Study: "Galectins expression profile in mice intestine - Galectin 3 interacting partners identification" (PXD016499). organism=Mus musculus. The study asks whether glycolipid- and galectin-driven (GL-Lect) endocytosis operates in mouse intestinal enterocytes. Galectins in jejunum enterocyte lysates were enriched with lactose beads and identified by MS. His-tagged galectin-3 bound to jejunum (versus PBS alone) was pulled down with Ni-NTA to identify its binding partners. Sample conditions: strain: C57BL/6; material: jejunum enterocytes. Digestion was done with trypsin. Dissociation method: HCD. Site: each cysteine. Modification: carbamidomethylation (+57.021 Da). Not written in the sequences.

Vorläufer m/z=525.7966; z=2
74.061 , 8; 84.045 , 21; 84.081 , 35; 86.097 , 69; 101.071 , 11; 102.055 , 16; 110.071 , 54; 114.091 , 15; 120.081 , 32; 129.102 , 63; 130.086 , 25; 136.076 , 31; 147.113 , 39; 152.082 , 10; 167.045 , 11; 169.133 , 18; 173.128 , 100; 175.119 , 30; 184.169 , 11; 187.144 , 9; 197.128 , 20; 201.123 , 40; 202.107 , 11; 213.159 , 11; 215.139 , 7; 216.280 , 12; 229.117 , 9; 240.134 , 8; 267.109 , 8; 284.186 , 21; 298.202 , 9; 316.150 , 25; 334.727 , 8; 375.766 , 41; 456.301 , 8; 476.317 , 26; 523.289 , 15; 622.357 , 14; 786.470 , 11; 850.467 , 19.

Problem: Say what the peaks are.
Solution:
147.113 → y1 +K
523.289 → y4 +TM(ox)K
622.357 → y5 +V
850.467 → y7 +DL
201.123 → b2 +SL
316.150 → b3 +D
129.102 → y1-H2O
130.086 → y1-NH3
786.470 → y7-CH4SO
173.128 → a2
74.061 → imm. T
84.081 → imm. K-NH3
86.097 → imm. L/I

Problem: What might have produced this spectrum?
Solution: SLDLVTM(ox)KK
Confidence: confident, 99%

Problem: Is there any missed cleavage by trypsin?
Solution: The peptide has 1, after K8.

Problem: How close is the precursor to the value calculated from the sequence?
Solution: The m/z should be 525.7968 in theory, so the error is -0.4 ppm.

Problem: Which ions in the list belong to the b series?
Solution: b2 and b3.

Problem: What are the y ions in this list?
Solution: y1, y4, y5 and y7.